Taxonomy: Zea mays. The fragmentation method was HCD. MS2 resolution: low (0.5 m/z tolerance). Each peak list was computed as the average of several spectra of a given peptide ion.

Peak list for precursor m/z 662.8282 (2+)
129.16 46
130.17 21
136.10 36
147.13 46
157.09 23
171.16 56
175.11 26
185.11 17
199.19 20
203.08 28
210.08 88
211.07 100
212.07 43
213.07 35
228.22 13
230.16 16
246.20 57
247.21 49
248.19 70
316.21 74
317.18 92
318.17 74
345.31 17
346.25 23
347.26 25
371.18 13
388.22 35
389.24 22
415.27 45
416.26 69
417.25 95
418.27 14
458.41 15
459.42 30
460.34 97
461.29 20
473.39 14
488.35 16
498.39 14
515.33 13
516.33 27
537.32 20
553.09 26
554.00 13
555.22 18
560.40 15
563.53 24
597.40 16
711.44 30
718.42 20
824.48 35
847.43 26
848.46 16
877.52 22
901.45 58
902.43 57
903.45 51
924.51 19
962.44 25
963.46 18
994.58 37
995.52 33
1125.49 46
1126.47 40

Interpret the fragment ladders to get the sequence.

The precursor ion (m/z 662.8282, charge 2+) has a neutral mass of 1323.642 Da.

y series, C-terminal end first, starting from the mass of water plus a proton (19.018):
y1 147.13: +128.11 = K/Q
y2 248.19: +101.06 = T
y4 460.34: +212.15 = possibly D + P, or L/I + V (order not shown)
y5 597.40: +137.06 = H
y6 711.44: +114.04 = N
y7 824.48: +113.04 = L/I
y9 994.58: +170.10 = possibly A + V, or G + L/I (order not shown)
Remaining mass between the last y ion and MH+: 330.07 = an unread stretch

From a start of one proton (1.007), the b ions read from the N-terminal end:
b2 203.08: +202.07 = possibly A + M, or C + V, or D + S, or T + T (order not shown)
b4 388.22: +185.14 = possibly A + N, or G + K/Q (order not shown)
b? 962.44: +574.22 = an unread stretch
Last b -> MH+ - H2O (whole peptide): 344.20 = an unread stretch

Between the cleavages of b 203.08 and y 994.58, by the precursor mass: 128.00 = K/Q
Between the cleavages of b 388.22 and y 994.58, by the precursor mass: 57.14 = G
Between the cleavages of b 388.22 and y 824.48, by the precursor mass: 112.96 = L/I
Between the cleavages of b 962.44 and y 460.34, by the precursor mass: 97.12 = P
Between the cleavages of b 962.44 and y 248.19, by the precursor mass: 115.03 = D

That gives [202.07 Da](K/Q)GLLNHPDT(K/Q); these steps do not settle the rest. L stands for leucine or isoleucine, which have the same mass.

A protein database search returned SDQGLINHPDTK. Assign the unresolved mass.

SD accounts for the 202.07 gap (calc. 202.059).
Whole peptide: calculated 1323.642 Da, measured 1323.642.

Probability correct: 99%
What each peak is:
* 460.34 = y(4)
* 248.19 = y(2)
* 147.13 = y(1)
* 129.16 = y(1)-H2O
* 994.58 = y(9)
* 824.48 = y(7)
* 388.22 = b(4)
* 711.44 = y(6)
* 203.08 = b(2)
* 847.43 = b(8)-H2O
* 175.11 = a(2)
* 962.44 = b(9)
* 346.25 = y(3)-NH3
* 461.29 = y(4) iso1
* 963.46 = b(9) iso1
* 345.31 = y(3)-H2O
* 185.11 = b(2)-H2O
* 597.40 = y(5)
* 230.16 = y(2)-H2O
* 371.18 = b(4)-NH3